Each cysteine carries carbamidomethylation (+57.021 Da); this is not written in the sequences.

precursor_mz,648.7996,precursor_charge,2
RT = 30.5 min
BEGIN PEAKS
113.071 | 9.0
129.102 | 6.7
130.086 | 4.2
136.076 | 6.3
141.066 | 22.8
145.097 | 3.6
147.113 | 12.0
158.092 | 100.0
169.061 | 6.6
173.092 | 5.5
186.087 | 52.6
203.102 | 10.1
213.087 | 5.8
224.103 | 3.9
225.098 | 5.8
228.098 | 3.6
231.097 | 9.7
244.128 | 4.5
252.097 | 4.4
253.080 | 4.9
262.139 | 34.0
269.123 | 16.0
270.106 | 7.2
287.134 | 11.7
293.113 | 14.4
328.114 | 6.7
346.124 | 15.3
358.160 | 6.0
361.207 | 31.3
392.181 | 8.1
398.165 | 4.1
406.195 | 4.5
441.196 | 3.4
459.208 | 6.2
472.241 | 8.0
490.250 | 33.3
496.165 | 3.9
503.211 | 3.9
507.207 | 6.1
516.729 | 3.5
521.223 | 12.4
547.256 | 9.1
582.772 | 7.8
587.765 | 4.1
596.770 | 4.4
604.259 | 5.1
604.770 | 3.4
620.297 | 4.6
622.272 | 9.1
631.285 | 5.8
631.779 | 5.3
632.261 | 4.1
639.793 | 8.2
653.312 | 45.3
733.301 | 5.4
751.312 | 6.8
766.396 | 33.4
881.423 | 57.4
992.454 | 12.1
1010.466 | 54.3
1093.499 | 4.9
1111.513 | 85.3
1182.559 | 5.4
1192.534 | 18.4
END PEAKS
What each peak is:
| m/z | ion |
|---|---|
| 147.113 | y1 +K |
| 262.139 | y2 +D |
| 361.207 | y3 +V |
| 490.250 | y4 +E |
| 653.312 | y5 +Y |
| 766.396 | y6 +L |
| 881.423 | y7 +D |
| 1010.466 | y8 +E |
| 1111.513 | y9 +T |
| 1182.559 | y10 +A |
| 186.087 | b2 +NA |
| 287.134 | b3 +T |
| 129.102 | y1-H2O |
| 130.086 | y1-NH3 |
| 244.128 | y2-H2O |
| 472.241 | y4-H2O |
| 992.454 | y8-H2O |
| 1093.499 | y9-H2O |
| 547.256 | y9-H2O²⁺ |
| 582.772 | y10-H2O²⁺ |
| 169.061 | b2-NH3 |
| 269.123 | b3-H2O |
| 270.106 | b3-NH3 |
| 398.165 | b4-H2O |
| 158.092 | a2 |
| 639.793 | parent-H2O²⁺ |
| 145.097 | int(AT-CO) |
| 173.092 | int(AT) |
| 203.102 | int(TE-CO) |
| 213.087 | int(TE-H2O) |
| 231.097 | int(TE) |
| 293.113 | int(YE) |
| 328.114 | int(TED-H2O) |
| 346.124 | int(TED) |
| 358.160 | int(EDL) |
| 392.181 | int(DLY) |
| 406.195 | int(LYE) |
| 459.208 | int(TEDL) |
| 507.207 | int(YEVD) |
| 521.223 | int(EDLY) |
| 136.076 | immonium Y |
Putative peptide: NATEDLYEVDK (high)
Mods: none
Formula: C55H85N13O23
Neutral mass: 1295.585 Da
Order not fixed by the main ion series: none

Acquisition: Sample details: run type: standard. The technique used to fragment the peptides was HCD. Source: synthetic peptides.